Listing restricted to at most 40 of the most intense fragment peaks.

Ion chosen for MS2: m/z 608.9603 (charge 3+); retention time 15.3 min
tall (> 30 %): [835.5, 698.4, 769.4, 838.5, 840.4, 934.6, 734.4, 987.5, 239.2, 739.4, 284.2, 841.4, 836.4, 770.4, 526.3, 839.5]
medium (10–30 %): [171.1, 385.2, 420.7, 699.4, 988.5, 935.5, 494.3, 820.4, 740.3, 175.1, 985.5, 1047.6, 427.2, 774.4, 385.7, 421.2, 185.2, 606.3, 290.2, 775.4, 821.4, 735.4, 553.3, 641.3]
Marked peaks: 175.1 y1 | 290.2 y2 | 427.2 y3 | 526.3 y4 | 641.3 y5 | 698.4 y6 | 769.4 y7 | 385.2 y7 2+ | 840.4 y8 | 420.7 y8 2+ | 987.5 y9 | 494.3 y9 2+ | 239.2 b2 | 553.3 b5 | 739.4 b7 | 838.5 b8 | 985.5 b9 | 699.4 y6 13C | 740.3 b7 13C | 770.4 y7 13C | 839.5 b8 13C | 841.4 y8 13C | 988.5 y9 13C
Putative IDs:
1. THTNVEGVFAAGDVHDR (confidence 0.99)
Modified residues: none
Formula: C77H117N25O27
Theoretical neutral mass: 1823.8551 Da
Share of listed intensity explained: 63%
Neutral mass: 1823.859 Da

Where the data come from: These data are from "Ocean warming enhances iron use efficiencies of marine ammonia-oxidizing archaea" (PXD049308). This one is from Nitrosopumilus maritimus SCM1. Conditions of this sample: strain: SCM1; material: whole cells; medium: trace metal clean medium with 1 mM ammonia. Enzyme used for proteolysis: trypsin. Analysis was carried out on Orbitrap Fusion. Fragments were measured at unit resolution, so match them within 0.5 m/z.